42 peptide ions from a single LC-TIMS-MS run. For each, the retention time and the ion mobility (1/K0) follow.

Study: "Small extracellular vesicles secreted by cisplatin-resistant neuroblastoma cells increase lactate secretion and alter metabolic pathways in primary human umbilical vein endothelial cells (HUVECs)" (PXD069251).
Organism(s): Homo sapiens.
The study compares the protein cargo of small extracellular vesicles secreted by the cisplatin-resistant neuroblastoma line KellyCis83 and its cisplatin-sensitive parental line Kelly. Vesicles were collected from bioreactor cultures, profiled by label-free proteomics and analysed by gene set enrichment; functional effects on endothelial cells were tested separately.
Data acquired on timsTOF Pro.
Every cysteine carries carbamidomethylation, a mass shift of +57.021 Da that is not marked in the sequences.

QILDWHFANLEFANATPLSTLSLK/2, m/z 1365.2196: 56.8 min, 1/K0 1.355
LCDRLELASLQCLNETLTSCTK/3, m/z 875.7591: 44.6 min, 1/K0 0.941
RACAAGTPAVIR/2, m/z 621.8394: 12.0 min, 1/K0 0.919
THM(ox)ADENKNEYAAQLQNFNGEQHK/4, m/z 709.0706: 17.6 min, 1/K0 0.931
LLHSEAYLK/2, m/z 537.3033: 16.8 min, 1/K0 0.908
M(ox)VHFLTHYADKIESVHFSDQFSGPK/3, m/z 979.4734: 33.5 min, 1/K0 1.115
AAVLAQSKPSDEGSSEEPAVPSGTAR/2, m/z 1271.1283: 19.7 min, 1/K0 1.251
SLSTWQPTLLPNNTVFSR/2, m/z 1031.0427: 47.0 min, 1/K0 1.172
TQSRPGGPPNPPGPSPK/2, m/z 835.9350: 11.4 min, 1/K0 1.040
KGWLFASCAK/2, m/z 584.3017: 23.9 min, 1/K0 0.890
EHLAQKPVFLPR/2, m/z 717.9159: 19.3 min, 1/K0 0.997
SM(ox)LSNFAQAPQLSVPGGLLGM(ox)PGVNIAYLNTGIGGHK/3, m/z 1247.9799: 52.3 min, 1/K0 1.101
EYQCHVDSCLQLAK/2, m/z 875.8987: 21.5 min, 1/K0 1.083
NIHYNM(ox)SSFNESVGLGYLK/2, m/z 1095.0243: 34.5 min, 1/K0 1.191
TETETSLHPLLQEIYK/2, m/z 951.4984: 35.9 min, 1/K0 1.143
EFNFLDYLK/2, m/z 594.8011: 51.7 min, 1/K0 0.916
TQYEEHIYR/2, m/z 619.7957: 10.3 min, 1/K0 0.911
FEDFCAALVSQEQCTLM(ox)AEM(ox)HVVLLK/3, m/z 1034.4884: 51.9 min, 1/K0 1.171
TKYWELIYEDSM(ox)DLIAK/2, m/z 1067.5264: 47.4 min, 1/K0 1.218
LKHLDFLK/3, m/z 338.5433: 19.2 min, 1/K0 0.713
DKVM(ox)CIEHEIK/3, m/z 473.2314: 14.7 min, 1/K0 0.773
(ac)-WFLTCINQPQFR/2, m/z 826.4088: 46.3 min, 1/K0 1.051
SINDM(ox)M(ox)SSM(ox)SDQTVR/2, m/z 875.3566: 11.4 min, 1/K0 1.036
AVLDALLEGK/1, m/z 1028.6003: 39.3 min, 1/K0 1.190
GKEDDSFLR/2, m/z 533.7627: 14.5 min, 1/K0 0.843
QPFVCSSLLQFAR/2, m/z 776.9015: 44.4 min, 1/K0 1.071
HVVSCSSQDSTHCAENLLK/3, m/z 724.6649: 17.4 min, 1/K0 0.987
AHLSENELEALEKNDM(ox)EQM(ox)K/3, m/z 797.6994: 22.5 min, 1/K0 0.925
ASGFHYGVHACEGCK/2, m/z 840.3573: 11.8 min, 1/K0 1.053
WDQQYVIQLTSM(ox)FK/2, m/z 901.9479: 47.7 min, 1/K0 1.106
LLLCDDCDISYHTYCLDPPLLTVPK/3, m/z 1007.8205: 49.1 min, 1/K0 1.021
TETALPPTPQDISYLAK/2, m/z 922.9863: 38.9 min, 1/K0 1.154
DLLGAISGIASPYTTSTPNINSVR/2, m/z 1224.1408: 53.1 min, 1/K0 1.251
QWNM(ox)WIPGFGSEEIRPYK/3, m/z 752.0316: 43.6 min, 1/K0 0.980
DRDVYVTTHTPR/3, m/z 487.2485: 11.9 min, 1/K0 0.784
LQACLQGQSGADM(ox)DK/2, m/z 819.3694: 15.0 min, 1/K0 1.027
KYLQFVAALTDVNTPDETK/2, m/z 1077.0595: 40.7 min, 1/K0 1.245
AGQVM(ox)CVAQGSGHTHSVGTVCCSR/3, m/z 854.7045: 11.8 min, 1/K0 1.014
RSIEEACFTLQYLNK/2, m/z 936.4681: 34.1 min, 1/K0 1.106
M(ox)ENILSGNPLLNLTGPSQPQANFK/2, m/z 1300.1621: 49.4 min, 1/K0 1.308
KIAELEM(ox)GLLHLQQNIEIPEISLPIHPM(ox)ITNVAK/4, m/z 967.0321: 52.5 min, 1/K0 1.158
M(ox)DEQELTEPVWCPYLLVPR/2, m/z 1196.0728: 53.4 min, 1/K0 1.226